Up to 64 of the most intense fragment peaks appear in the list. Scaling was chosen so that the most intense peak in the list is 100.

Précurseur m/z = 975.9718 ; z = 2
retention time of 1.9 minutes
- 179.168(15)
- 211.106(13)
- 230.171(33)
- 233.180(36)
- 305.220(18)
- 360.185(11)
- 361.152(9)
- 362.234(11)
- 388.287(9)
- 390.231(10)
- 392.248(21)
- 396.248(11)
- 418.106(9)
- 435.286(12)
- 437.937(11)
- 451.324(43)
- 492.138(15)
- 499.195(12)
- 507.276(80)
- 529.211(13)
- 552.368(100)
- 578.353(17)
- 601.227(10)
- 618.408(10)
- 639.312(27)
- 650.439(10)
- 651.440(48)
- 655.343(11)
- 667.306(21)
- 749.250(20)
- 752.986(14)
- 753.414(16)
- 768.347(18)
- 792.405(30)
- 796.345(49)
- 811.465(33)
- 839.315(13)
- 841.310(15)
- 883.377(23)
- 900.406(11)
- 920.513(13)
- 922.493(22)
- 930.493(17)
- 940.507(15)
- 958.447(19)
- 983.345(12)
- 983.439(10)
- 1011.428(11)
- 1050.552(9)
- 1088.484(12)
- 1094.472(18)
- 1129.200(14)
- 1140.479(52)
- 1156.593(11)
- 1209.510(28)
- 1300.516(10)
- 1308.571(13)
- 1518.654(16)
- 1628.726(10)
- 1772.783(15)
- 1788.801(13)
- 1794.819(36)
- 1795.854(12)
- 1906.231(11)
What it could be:
* [+304.2071]-SDC[+57.0215]ESQEC[+57.0215]VTK[+304.2071], secure
PTMs: a TMTpro tag on the N-terminus, carbamidomethylation on C3, carbamidomethylation on C8 and a TMTpro tag on K11 | Elemental formula: C66[13C]14H133N17[15N]4O30S2 | Error: -1.5 ppm | Explained intensity: 48% | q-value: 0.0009 | Protein match: LanC-like protein 2 (LANCL2, Q9NS86) | Organism: Homo sapiens | Measured neutral mass: 1949.929 Da | Residues whose order the peaks leave open: none
Fragment matches:
int(C[+57.0215]VT): 361.152
b1: 392.248
y1: 451.324
int(DC[+57.0215]ES): 492.138
b2: 507.276
y2: 552.368
a3: 639.312
y3: 651.440
b3: 667.306
a4: 768.347
b4: 796.345
y4: 811.465
b5: 883.377
y5-H2O: 922.493
y5: 940.507
a6: 983.439
b6: 1011.428
y6-H2O: 1050.552
b7: 1140.479
b8: 1300.516

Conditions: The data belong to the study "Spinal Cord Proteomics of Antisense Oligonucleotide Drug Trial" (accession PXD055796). The material is from Homo sapiens. Sample details: run type: fraction series; material: spinal cord tissue; extract: high-pH reversed-phase peptide fraction; fraction: 43. Digestion enzyme: trypsin. Mass spectrometer: Orbitrap Astral. Fragmentation method: HCD.